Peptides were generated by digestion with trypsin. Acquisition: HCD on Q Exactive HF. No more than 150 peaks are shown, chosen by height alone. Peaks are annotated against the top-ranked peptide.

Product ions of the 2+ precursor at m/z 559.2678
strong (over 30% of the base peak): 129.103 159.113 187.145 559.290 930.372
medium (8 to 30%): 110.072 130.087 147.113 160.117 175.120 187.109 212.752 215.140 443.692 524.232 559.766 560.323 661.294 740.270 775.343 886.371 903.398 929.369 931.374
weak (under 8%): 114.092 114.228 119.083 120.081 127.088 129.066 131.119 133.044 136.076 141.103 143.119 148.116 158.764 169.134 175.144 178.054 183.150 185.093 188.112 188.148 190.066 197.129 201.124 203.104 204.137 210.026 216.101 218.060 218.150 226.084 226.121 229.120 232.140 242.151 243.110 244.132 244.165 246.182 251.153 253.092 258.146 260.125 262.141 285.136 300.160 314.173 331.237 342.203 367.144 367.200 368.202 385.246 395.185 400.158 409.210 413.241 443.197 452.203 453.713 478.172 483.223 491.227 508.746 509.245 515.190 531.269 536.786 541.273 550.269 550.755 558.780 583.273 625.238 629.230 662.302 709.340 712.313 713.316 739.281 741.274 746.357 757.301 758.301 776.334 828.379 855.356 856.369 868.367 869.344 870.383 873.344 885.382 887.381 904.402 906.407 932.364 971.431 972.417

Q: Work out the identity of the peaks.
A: 147.113 y1, 262.141 y2, 409.210 y3, 524.232 y4, 661.294 y5, 775.343 y6, 903.398 y7, 452.203 y7^2, 508.746 y8^2, 215.140 b2, 971.431 b8, 129.103 y1-18, 130.087 y1-17, 244.132 y2-18, 885.382 y7-18, 886.371 y7-17, 443.197 y7-18^2, 443.692 y7-17^2, 197.129 b2-18, 187.145 a2, 550.269 prec-18^2, 550.755 prec-17^2, 242.151 LQ internal, 243.110 QN internal, 253.092 HD internal, 515.190 HDFD internal, 110.072 imm. H, 120.081 imm. F, 148.116 y1 iso1, 188.148 a2 iso1, 509.245 y8^2 iso1, 662.302 y5 iso1, 887.381 y7-17 iso1, 904.402 y7 iso1

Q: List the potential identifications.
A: TLQNHDFDK
Posterior probability: 99%
Could also be: none found